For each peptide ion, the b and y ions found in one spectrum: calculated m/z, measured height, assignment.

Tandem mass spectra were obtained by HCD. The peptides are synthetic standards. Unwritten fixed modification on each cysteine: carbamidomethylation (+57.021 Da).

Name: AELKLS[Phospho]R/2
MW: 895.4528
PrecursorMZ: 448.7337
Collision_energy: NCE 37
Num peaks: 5
175.119 21 y1
201.087 100 b2
314.171 3 b3
583.296 1 y4
696.380 1 y5

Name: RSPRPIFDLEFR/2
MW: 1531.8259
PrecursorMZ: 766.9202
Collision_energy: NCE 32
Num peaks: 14
175.119 33 y1
244.140 7 b2
322.187 100 y2
485.267 20 b8^2
497.294 7 b4
564.314 93 y4
645.354 7 y10^2
679.864 20 b11^2
688.870 93 y11^2
969.526 33 b8
1036.546 27 y8
1211.653 20 b10
1358.722 7 b11
1376.732 7 y11

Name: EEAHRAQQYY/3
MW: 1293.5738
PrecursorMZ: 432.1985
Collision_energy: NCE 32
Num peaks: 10
182.081 100 y1
259.092 18 b2
345.145 21 y2
347.667 6 b6^2
411.696 67 b7^2
475.726 48 b8^2
623.290 9 b5
694.327 11 b6
822.385 47 b7
950.444 18 b8

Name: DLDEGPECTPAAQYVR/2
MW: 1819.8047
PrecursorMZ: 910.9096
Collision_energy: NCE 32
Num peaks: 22
175.119 11 y1
229.118 14 b2
274.187 5 y2
344.145 15 b3
437.251 13 y3
473.188 2 b4
530.209 3 b5
565.309 11 y4
636.346 11 y5
646.309 14 y11^2
674.819 4 y12^2
707.383 5 y6
739.341 1 y13^2
756.305 2 b7
804.436 100 y7
905.484 34 y8
1065.515 31 y9
1194.557 9 y10
1291.610 30 y11
1348.631 28 y12
1477.674 3 y13
1592.701 2 y14

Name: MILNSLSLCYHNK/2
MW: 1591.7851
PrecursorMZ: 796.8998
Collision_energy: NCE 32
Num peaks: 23
147.113 5 y1
245.132 100 b2
261.156 25 y2
358.216 18 b3
398.215 37 y3
461.216 2 y7^2
472.259 5 b4
517.758 2 y8^2
559.291 8 b5
561.278 26 y4
618.296 10 y10^2
666.826 2 b11^2
674.838 18 y11^2
721.309 31 y5
731.380 1 y12^2
759.407 1 b7
834.393 24 y6
921.425 69 y7
1034.509 31 y8
1121.541 40 y9
1235.584 49 y10
1332.644 6 b11
1348.668 36 y11

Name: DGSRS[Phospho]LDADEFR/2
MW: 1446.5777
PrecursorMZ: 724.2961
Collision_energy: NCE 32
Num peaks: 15
175.119 24 y1
322.187 57 y2
416.189 10 b4
451.230 42 y3
566.257 7 y4
583.187 4 b5
637.294 48 y5
666.783 100 y11^2
752.321 17 y6
811.298 15 b7
865.405 15 y7
882.335 5 b8
997.362 12 b9
1032.403 3 y8
1126.405 11 b10

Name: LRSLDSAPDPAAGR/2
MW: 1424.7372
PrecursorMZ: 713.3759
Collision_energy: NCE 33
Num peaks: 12
175.119 5 y1
270.192 2 b2
471.267 100 y5
585.336 21 b5
672.367 2 b6
683.347 3 y7
743.405 3 b7
754.384 1 y8
841.416 12 y9
955.484 67 b9
1123.574 1 b11
1156.559 4 y12

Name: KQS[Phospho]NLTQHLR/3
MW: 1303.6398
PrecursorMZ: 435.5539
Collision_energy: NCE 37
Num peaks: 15
175.119 75 y1
213.135 21 y3^2
257.161 18 b2
277.164 1 y4^2
288.203 66 y2
327.688 9 y5^2
384.230 2 y6^2
425.262 100 y3
509.229 5 b8^2
538.202 9 b4
553.320 94 y4
651.286 3 b5
654.368 72 y5
767.452 8 y6
881.495 3 y7